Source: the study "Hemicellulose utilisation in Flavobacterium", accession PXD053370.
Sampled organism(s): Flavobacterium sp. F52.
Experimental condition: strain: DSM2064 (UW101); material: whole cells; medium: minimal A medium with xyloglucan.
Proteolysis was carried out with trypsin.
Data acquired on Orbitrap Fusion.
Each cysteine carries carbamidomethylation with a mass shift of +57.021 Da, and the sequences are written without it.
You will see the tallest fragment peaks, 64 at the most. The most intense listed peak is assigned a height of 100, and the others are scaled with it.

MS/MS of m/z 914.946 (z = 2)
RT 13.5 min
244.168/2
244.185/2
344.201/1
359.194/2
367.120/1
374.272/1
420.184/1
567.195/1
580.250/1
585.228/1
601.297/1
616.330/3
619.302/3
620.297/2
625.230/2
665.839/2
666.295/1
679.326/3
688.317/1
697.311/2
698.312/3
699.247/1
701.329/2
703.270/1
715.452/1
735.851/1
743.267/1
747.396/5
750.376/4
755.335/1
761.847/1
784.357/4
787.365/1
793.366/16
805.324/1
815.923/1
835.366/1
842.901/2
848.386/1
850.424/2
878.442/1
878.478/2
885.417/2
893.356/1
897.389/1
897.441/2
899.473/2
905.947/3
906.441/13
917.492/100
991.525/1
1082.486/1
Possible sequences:
1. EAEKENHLMKPYDPK | near certain
Modifications: none; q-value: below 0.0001
Identified fragments:
244.168/2 y(2)
244.185/2 n/a
344.201/1 n/a
359.194/2 y(3)
367.120/1 n/a
374.272/1 n/a
420.184/1 n/a
567.195/1 n/a
580.250/1 n/a
585.228/1 n/a
601.297/1 y(5)-H2O
616.330/3 n/a
619.302/3 y(5)
620.297/2 n/a
625.230/2 n/a
665.839/2 n/a
666.295/1 n/a
679.326/3 n/a
688.317/1 n/a
697.311/2 n/a
698.312/3 n/a
699.247/1 n/a
701.329/2 n/a
703.270/1 n/a
715.452/1 n/a
735.851/1 b(12)^2
743.267/1 n/a
747.396/5 y(6)
750.376/4 y(12)^2
755.335/1 n/a
761.847/1 n/a
784.357/4 b(13)-H2O^2
787.365/1 n/a
793.366/16 b(13)^2
805.324/1 n/a
815.923/1 n/a
835.366/1 n/a
842.901/2 n/a
848.386/1 n/a
850.424/2 y(14)^2
878.442/1 y(7)
878.478/2 n/a
885.417/2 n/a
893.356/1 n/a
897.389/1 n/a
897.441/2 n/a
899.473/2 n/a
905.947/3 precursor-H2O^2
906.441/13 precursor-NH3^2
917.492/100 n/a
991.525/1 y(8)
1082.486/1 b(9)